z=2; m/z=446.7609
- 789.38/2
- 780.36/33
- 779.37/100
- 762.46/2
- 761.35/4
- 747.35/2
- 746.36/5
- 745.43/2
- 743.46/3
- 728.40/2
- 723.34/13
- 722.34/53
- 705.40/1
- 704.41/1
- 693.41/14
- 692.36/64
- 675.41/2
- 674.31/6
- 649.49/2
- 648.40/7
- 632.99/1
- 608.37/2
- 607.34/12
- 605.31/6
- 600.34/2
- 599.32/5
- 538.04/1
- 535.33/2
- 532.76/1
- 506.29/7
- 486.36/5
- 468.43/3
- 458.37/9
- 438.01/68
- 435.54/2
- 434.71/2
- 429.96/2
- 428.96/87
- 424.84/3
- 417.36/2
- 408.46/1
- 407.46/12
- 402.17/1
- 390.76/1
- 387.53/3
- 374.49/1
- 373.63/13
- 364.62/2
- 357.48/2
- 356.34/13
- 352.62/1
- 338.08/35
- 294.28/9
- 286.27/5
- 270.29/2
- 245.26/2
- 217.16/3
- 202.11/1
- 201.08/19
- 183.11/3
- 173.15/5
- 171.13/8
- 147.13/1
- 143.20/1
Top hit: IGDTVIFK
Probability: 0.99
Mods: none
Calculated mass: 891.5066 Da
Precursor error: +0.8 ppm
Share of listed intensity explained: 48%
Backbone bonds with an ion: 7 of 7
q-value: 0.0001
Residues whose order the peaks leave open: none
Assigned peaks:
- 171.13: b2
- 294.28: y2
- 438.01: parent-H2O++
- 486.36: b5
- 506.29: y4
- 599.32: b6
- 600.34: b6 M+1
- 607.34: y5
- 608.37: y5 M+1
- 722.34: y6
- 723.34: y6 M+1
- 728.40: b7-H2O
- 746.36: b7
- 747.35: b7 M+1
- 761.35: y7-H2O
- 779.37: y7
- 780.36: y7 M+1

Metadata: Protease used: trypsin. Acquired on LTQ Orbitrap Velos. Expect fragment mass errors of up to 0.5 m/z.